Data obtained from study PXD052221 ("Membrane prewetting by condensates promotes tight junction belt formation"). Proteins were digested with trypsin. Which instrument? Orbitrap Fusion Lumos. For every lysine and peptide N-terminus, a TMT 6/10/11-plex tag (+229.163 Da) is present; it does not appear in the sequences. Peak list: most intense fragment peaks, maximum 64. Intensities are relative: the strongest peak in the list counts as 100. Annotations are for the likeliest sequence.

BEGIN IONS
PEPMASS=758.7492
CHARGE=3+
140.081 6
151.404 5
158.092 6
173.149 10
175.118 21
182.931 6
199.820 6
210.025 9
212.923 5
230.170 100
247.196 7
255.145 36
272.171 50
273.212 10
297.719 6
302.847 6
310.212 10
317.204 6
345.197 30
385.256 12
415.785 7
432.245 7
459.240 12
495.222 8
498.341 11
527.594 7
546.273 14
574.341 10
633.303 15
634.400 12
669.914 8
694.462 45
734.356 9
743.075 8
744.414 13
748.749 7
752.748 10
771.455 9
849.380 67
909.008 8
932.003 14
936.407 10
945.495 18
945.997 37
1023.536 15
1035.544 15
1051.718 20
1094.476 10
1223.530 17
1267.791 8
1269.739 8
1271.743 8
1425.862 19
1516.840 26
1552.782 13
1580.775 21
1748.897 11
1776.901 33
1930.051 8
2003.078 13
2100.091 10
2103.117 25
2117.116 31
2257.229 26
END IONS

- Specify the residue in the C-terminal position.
  R (arginine).

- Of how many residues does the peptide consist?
  17 amino acid residues.

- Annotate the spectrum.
  175.118 y1 | 272.171 y2 | 385.256 y3 | 498.341 y4 | 694.462 y6 | 1051.718 y7 | 1267.791 y9 | 634.400 y9^2 | 669.914 y10^2 | 1425.862 y11 | 1930.051 y16 | 345.197 b1 | 459.240 b2 | 546.273 b3 | 633.303 b4 | 734.356 b5 | 849.380 b6 | 936.407 b7 | 1094.476 b9 | 1223.530 b10 | 1580.775 b11 | 1776.901 b13 | 945.495 b14^2 | 2003.078 b15 | 158.092 y1-17 | 255.145 y2-17 | 317.204 a1 | 1552.782 a11 | 1748.897 a13 | 752.748 p-18^3 | 310.212 int PVL | 574.341 int SEK | 230.170 intact tag | 945.997 b14^2+i

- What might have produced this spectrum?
  DNSSTDSASEKPVLIPR [99%]

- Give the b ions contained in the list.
  b1, b2, b3, b4, b5, b6, b7, b9, b10, b11, b13, b14 and b15.

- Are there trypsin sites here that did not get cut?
  No site was missed.